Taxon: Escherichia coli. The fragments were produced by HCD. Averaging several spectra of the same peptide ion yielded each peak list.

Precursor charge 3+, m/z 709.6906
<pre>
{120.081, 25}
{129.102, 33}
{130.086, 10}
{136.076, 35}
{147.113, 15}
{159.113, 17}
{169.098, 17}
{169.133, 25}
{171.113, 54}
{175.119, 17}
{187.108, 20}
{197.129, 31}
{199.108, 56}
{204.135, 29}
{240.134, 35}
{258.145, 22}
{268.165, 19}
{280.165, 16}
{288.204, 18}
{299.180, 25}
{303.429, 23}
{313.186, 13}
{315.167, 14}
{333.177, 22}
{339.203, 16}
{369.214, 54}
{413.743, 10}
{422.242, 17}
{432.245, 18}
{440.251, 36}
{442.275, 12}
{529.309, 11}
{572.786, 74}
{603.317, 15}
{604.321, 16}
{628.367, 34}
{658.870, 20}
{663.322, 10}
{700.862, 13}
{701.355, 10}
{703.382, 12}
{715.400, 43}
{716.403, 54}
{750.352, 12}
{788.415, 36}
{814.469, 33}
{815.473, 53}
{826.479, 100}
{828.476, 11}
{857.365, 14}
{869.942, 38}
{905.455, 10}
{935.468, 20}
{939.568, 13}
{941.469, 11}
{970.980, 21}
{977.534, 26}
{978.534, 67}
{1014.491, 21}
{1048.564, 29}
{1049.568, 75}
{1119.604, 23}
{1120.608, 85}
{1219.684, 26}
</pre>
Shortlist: {"VSAMYSSSSC[+57.0215]KLPSLSPVAR": "confident, 99%"}
Modifications: carbamidomethylation on C10
Backbone bonds with an ion: 11 of 19
Explained peaks: immonium Y (136.076), a2 (159.113), b2-H2O (169.098), y1 (175.119), b2 (187.108), b3-H2O (240.134), b3 (258.145), PVA internal (268.165), y6-NH3++ (313.186), y8++ (413.743), y4 (442.275), y5 (529.309), y15++ (788.415), y8 (826.479), y16++ (869.942), y17++ (935.468), y9 (939.568), b18++ (941.469), y18++ (970.980), y19++ (1014.491)